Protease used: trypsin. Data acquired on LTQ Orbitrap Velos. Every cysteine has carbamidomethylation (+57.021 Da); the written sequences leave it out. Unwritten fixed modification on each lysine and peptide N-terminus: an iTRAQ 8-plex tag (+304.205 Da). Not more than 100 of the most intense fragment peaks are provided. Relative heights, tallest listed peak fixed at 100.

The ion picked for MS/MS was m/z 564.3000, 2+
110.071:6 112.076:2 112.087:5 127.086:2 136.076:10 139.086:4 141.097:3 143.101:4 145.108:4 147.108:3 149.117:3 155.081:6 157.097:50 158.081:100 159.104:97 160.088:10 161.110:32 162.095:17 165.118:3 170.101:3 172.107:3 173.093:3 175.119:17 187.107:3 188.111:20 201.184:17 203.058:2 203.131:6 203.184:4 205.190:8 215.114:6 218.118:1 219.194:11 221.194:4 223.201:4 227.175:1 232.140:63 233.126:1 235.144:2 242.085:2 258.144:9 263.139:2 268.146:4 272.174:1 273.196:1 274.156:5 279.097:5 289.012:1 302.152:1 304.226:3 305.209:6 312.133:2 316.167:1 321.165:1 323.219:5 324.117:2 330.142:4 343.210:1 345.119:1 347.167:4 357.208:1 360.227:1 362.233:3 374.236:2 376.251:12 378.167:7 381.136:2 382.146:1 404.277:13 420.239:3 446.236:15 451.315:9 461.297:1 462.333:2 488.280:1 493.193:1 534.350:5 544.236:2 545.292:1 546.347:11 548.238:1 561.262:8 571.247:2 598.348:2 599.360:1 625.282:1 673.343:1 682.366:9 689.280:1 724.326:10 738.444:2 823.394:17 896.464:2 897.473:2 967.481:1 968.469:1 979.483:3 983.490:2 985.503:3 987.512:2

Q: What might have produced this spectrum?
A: VYDVDGR
Chance of being right: 99%

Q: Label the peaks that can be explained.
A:
  112.09 imm. R-NH3
  136.08 imm. Y
  175.12 y1
  215.11 y2-NH3
  232.14 y2
  330.14 y3-NH3
  347.17 y3
  378.17 YDV internal
  404.28 b1
  446.24 y4
  493.19 YDVD internal
  544.24 y5-NH3
  561.26 y5
  682.37 b3
  724.33 y6
  896.46 b5
  897.47 b5 iso1

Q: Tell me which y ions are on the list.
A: y1, y2, y3, y4, y5 and y6.

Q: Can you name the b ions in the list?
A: b1, b3 and b5.

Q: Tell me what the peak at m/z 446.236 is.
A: mz=446.236; ion=y4; description=the last 4 residues (VDGR), charge 1+

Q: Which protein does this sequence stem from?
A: Ornithine aminotransferase (PTTT1_LOCUS13713, A0A8J9X2E1), residues 68 to 74.